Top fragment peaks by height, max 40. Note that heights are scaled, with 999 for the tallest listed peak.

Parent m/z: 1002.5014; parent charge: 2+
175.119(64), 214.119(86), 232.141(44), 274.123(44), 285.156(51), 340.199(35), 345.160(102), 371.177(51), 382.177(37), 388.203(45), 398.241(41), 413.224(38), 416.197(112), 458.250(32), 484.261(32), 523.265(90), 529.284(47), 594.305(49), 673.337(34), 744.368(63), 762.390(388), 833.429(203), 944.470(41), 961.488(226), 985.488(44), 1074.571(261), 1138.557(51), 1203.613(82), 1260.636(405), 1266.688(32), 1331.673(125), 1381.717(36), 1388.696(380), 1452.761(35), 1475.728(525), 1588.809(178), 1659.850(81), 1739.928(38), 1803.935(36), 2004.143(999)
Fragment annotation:
ion	m/z
y(1)+ +R	175.119
y(2)+ +G	232.141
y(5)+ +GAY	523.265
y(6)+ +A	594.305
y(8)+ +PA	762.390
y(9)+ +A	833.429
y(10)+ +Q	961.488
y(11)+ +I	1074.571
y(12)+ +E	1203.613
y(13)+ +G	1260.636
y(14)+ +A	1331.673
y(15)+ +G	1388.696
y(16)+ +S	1475.728
y(17)+ +L	1588.809
y(18)+ +A	1659.850
b(3)+ +AAA	214.119
b(4)+ +M	345.160
b(5)+ +A	416.197
b(6)+ +L	529.284
b(8)+ +SG	673.337
b(9)+ +A	744.368
y(10)-NH3+	944.470
a(5)+	388.203
internal AAM	274.123
Call: AAAMALSGAGEIQAPAAGAYGR (99%)
Elemental formula: C85H138N26O28S; Mass error: -0.6 ppm; Explained intensity: 70%; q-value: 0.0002; Organism: Streptomyces rimosus; Order not shown by the fragments: P15-A16, G18-Y20

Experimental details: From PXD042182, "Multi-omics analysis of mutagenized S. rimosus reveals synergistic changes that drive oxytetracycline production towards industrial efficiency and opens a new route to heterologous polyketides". Material from Streptomyces rimosus subsp. rimosus was analysed. Experimental condition: material: cells. The protease here was trypsin. Instrument: Q Exactive HF. These are deconvoluted peaks, so an ion of higher charge, the precursor included, can appear at its 1+ m/z.